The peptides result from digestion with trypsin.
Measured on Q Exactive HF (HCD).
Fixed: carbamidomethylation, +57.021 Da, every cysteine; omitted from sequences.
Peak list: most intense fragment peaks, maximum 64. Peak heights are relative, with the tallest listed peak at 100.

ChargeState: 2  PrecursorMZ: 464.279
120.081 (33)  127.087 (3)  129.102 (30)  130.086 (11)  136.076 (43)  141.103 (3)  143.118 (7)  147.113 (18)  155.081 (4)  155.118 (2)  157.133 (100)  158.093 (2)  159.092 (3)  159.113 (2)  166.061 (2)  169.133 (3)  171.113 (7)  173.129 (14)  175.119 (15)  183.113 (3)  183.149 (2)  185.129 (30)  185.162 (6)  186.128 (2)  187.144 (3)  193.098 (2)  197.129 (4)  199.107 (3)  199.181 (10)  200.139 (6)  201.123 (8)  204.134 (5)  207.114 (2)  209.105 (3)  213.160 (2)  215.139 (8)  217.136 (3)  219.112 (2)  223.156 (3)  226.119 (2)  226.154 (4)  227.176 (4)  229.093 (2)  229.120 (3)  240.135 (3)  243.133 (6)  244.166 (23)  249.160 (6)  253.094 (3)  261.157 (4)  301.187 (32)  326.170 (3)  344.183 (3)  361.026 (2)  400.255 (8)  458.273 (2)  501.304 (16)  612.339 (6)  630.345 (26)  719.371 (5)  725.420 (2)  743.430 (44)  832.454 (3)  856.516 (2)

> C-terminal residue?
Lysine, K.

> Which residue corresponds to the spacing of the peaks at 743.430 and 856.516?
The residue mass of leucine or isoleucine (L/I) is 113.084, which matches the gap of 113.086.

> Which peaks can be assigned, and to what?
m/z 147.113: y1
m/z 244.166: y2
m/z 301.187: y3
m/z 400.255: y4
m/z 501.304: y5
m/z 630.345: y6
m/z 743.430: y7
m/z 856.516: y8
m/z 185.129: b2
m/z 129.102: y1-H2O
m/z 130.086: y1-NH3
m/z 226.154: y2-H2O
m/z 612.339: y6-H2O
m/z 725.420: y7-H2O
m/z 157.133: a2
m/z 127.087: internal GP-CO
m/z 155.081: internal GP
m/z 173.129: internal TV-CO
m/z 183.113: internal TV-H2O
m/z 199.181: internal LL-CO
m/z 201.123: internal TV
m/z 215.139: internal LE-CO
m/z 227.176: internal LL
m/z 243.133: internal LE
m/z 326.170: internal LET-H2O
m/z 344.183: internal LET

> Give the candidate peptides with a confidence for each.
{"ALLETVGPK": 0.99}

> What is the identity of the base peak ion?
For m/z 157.133, the assignment is a2: the first 2 residues (AL), charge 1+, minus CO.